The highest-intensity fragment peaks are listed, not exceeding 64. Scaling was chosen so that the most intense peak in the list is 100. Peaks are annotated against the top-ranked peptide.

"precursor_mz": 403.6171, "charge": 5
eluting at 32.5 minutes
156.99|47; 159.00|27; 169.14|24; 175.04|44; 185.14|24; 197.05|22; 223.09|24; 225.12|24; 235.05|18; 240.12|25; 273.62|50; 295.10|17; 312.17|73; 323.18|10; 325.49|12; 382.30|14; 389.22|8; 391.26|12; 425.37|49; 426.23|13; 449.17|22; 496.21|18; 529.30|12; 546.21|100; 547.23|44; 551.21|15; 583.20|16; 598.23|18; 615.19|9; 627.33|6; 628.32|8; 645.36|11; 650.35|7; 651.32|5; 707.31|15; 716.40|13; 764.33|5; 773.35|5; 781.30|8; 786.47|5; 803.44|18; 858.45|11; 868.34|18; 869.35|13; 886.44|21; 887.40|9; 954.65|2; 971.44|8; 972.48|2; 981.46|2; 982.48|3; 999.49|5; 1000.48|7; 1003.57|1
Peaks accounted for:
mz,ion
175.04,y1
312.17,y2
449.17,y3
225.12,y3^2
546.21,y4
273.62,y4^2
645.36,y5
323.18,y5^2
716.40,y6
803.44,y7
615.19,b6
999.49,b10
295.10,y2-NH3
529.30,y4-NH3
627.33,y5-H2O
628.32,y5-NH3
786.47,y7-NH3
496.21,b5-H2O
598.23,b6-NH3
781.30,b8-H2O
868.34,b9-H2O
981.46,b10-H2O
982.48,b10-NH3
971.44,a10
156.99,y1-H2O or y2^2
886.44,b9 or y17^2
547.23,y4 isotope
Top hit: QDGRGTPSSLLVSAVPHHR
Chance of being right: 99%
Not ruled out: n/a
Theoretical neutral mass: 2013.0504 Da
Mass error: -0.6 ppm
Bonds covered: 9 of 18
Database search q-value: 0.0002
Protein: Myotubularin-related protein 5 (Sbf1, Q6ZPE2)
Position in protein: 1688-1706
Residues whose order the peaks leave open: Q1-T6, P7-L10, L11-V12

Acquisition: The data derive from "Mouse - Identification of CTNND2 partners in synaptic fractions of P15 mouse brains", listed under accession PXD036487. The biological material was derived from Mus musculus. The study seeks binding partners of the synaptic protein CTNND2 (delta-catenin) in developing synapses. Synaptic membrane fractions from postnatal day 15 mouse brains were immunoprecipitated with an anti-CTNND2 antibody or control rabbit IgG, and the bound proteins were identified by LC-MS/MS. The digesting enzyme was trypsin. The instrument in this experiment was Orbitrap Fusion; ions were fragmented by HCD. Low-resolution MS/MS; allow 0.5 m/z on fragment masses.